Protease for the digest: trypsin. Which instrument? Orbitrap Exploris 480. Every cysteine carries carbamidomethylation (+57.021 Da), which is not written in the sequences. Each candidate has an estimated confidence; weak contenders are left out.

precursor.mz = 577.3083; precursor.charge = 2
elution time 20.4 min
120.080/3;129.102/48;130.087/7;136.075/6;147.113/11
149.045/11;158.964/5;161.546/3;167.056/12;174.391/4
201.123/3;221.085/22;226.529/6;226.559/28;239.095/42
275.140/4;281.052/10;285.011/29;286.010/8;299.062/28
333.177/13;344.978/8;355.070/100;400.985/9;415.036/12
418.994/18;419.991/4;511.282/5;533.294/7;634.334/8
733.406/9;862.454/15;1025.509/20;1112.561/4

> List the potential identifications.
KYEVTSIGEK, probability 99%

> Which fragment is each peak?
129.102 y1-H2O+
1025.509 y9+
862.454 y8+
333.177 y3+
147.113 y1+
733.406 y7+
634.334 y6+
130.087 y1-NH3+
533.294 y5+
136.075 imm Y
275.140 b2-NH3+